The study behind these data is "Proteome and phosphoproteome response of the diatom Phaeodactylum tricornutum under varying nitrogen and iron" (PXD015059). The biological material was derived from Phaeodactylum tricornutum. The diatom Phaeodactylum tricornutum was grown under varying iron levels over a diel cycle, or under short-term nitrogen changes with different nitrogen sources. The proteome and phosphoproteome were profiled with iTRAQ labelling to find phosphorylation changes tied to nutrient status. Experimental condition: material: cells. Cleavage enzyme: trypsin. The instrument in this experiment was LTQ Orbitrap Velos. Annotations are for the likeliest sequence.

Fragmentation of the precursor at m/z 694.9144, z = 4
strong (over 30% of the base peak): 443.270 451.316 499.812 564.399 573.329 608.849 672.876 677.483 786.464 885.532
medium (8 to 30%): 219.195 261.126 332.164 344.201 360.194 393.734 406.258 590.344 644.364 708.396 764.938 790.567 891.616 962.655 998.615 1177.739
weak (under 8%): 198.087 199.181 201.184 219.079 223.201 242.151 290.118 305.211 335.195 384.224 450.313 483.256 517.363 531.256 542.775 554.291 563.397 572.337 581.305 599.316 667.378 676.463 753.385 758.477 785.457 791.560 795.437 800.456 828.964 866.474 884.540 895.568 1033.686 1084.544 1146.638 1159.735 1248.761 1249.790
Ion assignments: 219.079 = M(ox)A internal | 242.151 = GAL internal | 261.126 = LM(ox) internal | 290.118 = M(ox)AA internal | 305.211 = tag ion | 332.164 = LM(ox)A internal | 360.194 = VLM(ox) internal | 406.258 = b1 | 451.316 = y1 | 564.399 = y2 | 572.337 = b3-H2O | 590.344 = b3 | 677.483 = y3 | 786.464 = b5 | 790.567 = y4 | 885.532 = b6 | 891.616 = y5 | 962.655 = y6 | 998.615 = b7 | 1033.686 = y7 | 1159.735 = y9-H2O | 1177.739 = y9
Best candidate: (itraq8)-TPSPVVLM(ox)AAGALAGSAATLLLK(itraq8), 0.99
Molecular formula: C111[13C]14H218N30[15N]2O35S; Bond coverage: 13 of 22; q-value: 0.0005; Observed mass: 2775.628 Da; Order not shown by the fragments: P2-S3, P4-V5, M8-A14, G15-S16